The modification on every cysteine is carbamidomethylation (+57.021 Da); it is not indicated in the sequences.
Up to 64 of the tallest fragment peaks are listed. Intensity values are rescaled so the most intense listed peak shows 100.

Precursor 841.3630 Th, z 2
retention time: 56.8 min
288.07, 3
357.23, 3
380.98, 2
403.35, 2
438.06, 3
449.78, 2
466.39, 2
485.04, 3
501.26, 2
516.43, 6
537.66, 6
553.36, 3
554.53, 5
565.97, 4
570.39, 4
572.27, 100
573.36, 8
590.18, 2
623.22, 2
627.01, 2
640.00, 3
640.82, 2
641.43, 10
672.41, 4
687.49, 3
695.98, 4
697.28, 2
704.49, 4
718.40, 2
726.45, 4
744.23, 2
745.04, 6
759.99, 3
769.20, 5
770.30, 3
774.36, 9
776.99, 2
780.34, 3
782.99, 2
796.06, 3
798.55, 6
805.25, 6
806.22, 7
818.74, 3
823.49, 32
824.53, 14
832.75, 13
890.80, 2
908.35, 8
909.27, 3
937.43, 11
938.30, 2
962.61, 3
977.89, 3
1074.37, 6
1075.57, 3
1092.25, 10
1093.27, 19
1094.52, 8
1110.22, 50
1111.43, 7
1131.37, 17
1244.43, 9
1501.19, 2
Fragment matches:
- y4, 572.27
- b9, 1110.22
- b9-17, 1093.27
- y9, 1131.37
- y7, 937.43
- b9-18, 1092.25
- y10, 1244.43
- y6, 774.36
- b7, 908.35
- y4 M+1, 573.36
- y8, 1074.37
- y8^2, 537.66
- b6, 745.04
- y11^2, 704.49
- b3, 438.06
- y8 M+1, 1075.57
- b7 M+1, 909.27
- b5-18, 590.18
- y7 M+1, 938.30
Proposed sequence: CNYLGHYSDPMYR[+6.0201]
Probability correct: 0.99
Chemical formula: C67[13C]6H102N20O22S2 | Cleavages seen: 7 of 12 | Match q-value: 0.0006 | Source protein: Thrombospondin-1 (Thbs1, P35441) | Protein positions: 663-675 | Precursor neutral mass: 1680.711 Da | Stretches of unproven order: C1-N2, S8-D9, P10-R13

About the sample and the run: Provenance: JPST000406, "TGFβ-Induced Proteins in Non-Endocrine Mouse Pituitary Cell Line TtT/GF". organism=Mus musculus. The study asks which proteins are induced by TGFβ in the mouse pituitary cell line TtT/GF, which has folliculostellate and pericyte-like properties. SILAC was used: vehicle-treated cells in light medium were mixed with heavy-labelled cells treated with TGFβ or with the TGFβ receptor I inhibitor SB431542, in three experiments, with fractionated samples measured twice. Experimental condition: strain: TtT/GF; material: cultured cells; silac mix: vehicle (light) and TGFβ (heavy); fraction: fraction 13. Proteolysis: trypsin. MS used: LTQ Orbitrap. Fragment tolerance: 0.5 m/z.